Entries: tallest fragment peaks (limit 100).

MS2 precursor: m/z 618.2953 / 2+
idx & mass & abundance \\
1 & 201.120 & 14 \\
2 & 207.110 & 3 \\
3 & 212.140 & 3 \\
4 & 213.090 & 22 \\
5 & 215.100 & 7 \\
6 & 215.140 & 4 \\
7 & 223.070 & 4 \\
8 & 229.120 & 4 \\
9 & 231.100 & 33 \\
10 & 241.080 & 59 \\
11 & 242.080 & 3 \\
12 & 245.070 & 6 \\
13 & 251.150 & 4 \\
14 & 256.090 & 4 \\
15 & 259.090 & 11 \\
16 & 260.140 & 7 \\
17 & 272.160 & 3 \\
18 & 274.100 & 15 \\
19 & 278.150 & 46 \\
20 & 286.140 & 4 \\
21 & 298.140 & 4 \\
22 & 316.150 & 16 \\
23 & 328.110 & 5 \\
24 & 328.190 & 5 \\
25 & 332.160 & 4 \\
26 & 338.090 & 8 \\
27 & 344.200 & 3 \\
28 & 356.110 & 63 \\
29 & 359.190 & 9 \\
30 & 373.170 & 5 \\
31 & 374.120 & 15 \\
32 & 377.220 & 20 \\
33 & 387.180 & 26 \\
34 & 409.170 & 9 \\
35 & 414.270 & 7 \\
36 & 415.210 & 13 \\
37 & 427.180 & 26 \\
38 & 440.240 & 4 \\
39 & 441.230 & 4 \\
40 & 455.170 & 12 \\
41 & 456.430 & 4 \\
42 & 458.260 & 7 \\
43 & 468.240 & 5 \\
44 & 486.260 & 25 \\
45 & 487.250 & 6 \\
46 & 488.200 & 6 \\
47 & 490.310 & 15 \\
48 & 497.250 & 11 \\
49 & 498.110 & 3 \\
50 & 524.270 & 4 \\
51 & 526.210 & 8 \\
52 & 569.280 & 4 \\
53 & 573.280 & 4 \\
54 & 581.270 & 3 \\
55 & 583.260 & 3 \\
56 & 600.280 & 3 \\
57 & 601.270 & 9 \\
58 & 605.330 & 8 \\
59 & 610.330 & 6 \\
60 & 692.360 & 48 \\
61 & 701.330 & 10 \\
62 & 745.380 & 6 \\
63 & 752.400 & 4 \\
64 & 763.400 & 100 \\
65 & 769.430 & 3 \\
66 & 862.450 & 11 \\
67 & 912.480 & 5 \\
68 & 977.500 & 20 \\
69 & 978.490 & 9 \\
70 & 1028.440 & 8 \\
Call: EEDVASDLVMK
Posterior probability: 99%
Formula: C51H86N12O21S; Calculated mass: 1234.5751 Da; Backbone bonds with an ion: 8 of 10; Termini: one end was not made by the enzyme; Order not fixed by the main ion series: M10-K11
Labelled peaks:
278.150 y2
377.220 y3
490.310 y4
605.330 y5
692.360 y6
763.400 y7
977.500 y9
259.090 b2
374.120 b3
260.140 y2-H2O
745.380 y7-H2O
241.080 b2-H2O
356.110 b3-H2O
455.170 b4-H2O
526.210 b5-H2O
231.100 a2
215.100 internal DV
256.090 internal ASD-H2O
274.100 internal ASD
286.140 internal DVA
298.140 internal SDL-H2O
316.150 internal SDL
344.200 internal LVM
373.170 internal DVAS

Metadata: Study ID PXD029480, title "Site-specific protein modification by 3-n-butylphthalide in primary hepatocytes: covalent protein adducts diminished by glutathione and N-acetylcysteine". Organism(s): Rattus norvegicus. Proteolysis: trypsin. Mass spectrometer: Q Exactive HF-X.